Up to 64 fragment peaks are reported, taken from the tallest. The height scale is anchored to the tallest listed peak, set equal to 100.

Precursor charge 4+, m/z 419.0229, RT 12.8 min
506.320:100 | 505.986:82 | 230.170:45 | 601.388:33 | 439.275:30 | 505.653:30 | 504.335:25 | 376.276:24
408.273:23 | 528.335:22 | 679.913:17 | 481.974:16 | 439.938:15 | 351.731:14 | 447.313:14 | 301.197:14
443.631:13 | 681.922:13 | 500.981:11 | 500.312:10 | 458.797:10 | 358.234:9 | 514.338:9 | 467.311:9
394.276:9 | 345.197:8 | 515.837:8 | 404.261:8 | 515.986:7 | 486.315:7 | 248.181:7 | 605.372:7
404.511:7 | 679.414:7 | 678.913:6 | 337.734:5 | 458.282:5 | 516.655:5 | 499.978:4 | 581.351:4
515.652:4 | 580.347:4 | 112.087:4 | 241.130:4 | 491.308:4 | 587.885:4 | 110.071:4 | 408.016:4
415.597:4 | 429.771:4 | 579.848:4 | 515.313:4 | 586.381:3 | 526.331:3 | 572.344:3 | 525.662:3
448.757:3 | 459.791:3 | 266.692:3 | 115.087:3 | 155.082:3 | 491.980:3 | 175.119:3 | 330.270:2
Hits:
* (tmt)-DK(tmt)ITRPGAK(tmt) (confidence 99%)
PTMs: a TMT 6/10/11-plex tag on the N-terminus, a TMT 6/10/11-plex tag on K2 and a TMT 6/10/11-plex tag on K9; Formula: C66[13C]12H136N17[15N]3O19; Monoisotopic mass: 1672.0604 Da; Protein match: DnaJ homolog subfamily B member 11 (DNAJB11, Q9UBS4); Position in protein: 290-298; Species: Homo sapiens; Measured neutral mass: 1672.062 Da; Residues whose order the peaks leave open: none
Annotation:
506.320:100 ? | 505.986:82 ? | 230.170:45 tag ion | 601.388:33 y4 | 439.275:30 ? | 505.653:30 ? | 504.335:25 y3 | 376.276:24 y1
408.273:23 b3++ | 528.335:22 b5-NH3++ | 679.913:17 ? | 481.974:16 ? | 439.938:15 ? | 351.731:14 b2++ | 447.313:14 y2 | 301.197:14 y4++
443.631:13 y8+++ | 681.922:13 ? | 500.981:11 ? | 500.312:10 ? | 458.797:10 b4++ | 358.234:9 b5+++ | 514.338:9 ? | 467.311:9 ?
394.276:9 ? | 345.197:8 b1 | 515.837:8 ? | 404.261:8 ? | 515.986:7 ? | 486.315:7 y7++ | 248.181:7 ? | 605.372:7 b7-NH3++
404.511:7 ? | 679.414:7 ? | 678.913:6 ? | 337.734:5 ? | 458.282:5 ? | 516.655:5 ? | 499.978:4 ? | 581.351:4 ?
515.652:4 ? | 580.347:4 ? | 112.087:4 Imm-R-NH3 | 241.130:4 ? | 491.308:4 ? | 587.885:4 ? | 110.071:4 ? | 408.016:4 ?
415.597:4 ? | 429.771:4 y6++ | 579.848:4 ? | 515.313:4 ? | 586.381:3 ? | 526.331:3 ? | 572.344:3 ? | 525.662:3 ?
448.757:3 ? | 459.791:3 ? | 266.692:3 ? | 115.087:3 ? | 155.082:3 ? | 491.980:3 ? | 175.119:3 ? | 330.270:2 ?

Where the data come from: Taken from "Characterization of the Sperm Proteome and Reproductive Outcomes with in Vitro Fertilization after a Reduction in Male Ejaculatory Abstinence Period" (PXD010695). Source species: Homo sapiens. The digest was prepared with trypsin. These are HCD spectra acquired on Orbitrap Fusion.